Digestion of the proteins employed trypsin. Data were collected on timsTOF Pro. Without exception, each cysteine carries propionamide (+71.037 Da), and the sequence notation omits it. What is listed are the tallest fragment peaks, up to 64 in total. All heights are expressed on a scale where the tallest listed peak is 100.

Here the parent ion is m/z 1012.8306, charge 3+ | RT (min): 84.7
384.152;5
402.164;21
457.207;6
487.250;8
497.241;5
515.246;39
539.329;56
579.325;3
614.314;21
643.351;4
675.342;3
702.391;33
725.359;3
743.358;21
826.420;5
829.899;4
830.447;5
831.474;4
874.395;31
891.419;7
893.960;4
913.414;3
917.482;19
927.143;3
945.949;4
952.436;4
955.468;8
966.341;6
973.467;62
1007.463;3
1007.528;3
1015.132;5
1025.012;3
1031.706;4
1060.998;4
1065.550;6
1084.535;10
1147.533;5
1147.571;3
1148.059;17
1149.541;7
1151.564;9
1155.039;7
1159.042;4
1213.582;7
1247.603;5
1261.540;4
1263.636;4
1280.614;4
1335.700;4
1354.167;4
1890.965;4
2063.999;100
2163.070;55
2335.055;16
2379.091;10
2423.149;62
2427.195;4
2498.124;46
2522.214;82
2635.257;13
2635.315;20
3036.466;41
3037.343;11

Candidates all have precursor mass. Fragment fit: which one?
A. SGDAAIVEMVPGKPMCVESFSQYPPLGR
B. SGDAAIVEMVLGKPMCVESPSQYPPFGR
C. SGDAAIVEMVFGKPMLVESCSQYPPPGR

A (SGDAAIVEMVPGKPMCVESFSQYPPLGR).

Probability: 0.99
Peak identities: 539.329: y5, 702.391: y6, 830.447: y7, 917.482: y8, 1280.614: y11, 891.419: y15^2, 955.468: y16^2, 2063.999: y18, 2163.070: y19, 1147.571: y20^2, 2423.149: y21, 2522.214: y22, 2635.315: y23, 402.164: b5, 515.246: b6, 614.314: b7, 743.358: b8, 874.395: b9, 973.467: b10, 2335.055: b22, 2498.124: b23, 384.152: b5-H2O, 497.241: b6-H2O, 1159.042: b22-H2O^2, 487.250: a6, 3036.466: precursor, 457.207: int EMVP